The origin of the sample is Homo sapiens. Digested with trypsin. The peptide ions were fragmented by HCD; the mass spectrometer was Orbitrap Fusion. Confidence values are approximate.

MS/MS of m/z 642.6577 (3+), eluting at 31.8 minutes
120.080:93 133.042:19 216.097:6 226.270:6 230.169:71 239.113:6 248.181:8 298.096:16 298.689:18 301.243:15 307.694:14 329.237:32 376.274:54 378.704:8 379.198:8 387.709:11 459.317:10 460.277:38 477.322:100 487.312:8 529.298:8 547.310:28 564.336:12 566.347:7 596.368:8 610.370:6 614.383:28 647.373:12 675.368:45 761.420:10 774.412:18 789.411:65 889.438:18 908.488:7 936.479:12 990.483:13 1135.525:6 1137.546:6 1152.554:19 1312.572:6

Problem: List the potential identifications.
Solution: [TMT6plex]-VMSQNFTN[Deamidated]C[Carbamidomethyl]HTK[TMT6plex]
Reliability: confident, 99%

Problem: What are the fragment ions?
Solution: 120.08 imm(F) | 133.04 imm(C(cam)) | 216.10 int(SQ) | 230.17 cleaved tag | 239.11 int(HT) | 298.10 int(C[Carbamidomethyl]H) | 298.69 y3-H2O++ | 301.24 a1 | 307.69 y3++ | 329.24 b1 | 376.27 y1 | 378.70 y4-H2O++ | 379.20 y4-NH3++ | 387.71 y4++ | 460.28 b2 | 477.32 y2 | 529.30 b3-H2O | 547.31 b3 | 596.37 y3-H2O | 614.38 y3 | 647.37 a4 | 675.37 b4 | 761.42 a5 | 774.41 y4 | 789.41 b5 | 889.44 y5 | 908.49 a6 | 936.48 b6 | 990.48 y6 | 1135.53 b8-NH3 | 1137.55 y7 | 1152.55 b8 | 1312.57 b9

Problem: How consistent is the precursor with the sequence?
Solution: The deviation from the calculated m/z of 642.6586 is -1.5 ppm.

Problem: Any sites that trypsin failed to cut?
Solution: No missed cleavages.

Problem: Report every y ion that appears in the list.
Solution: y1, y2, y3, y4, y5, y6 and y7.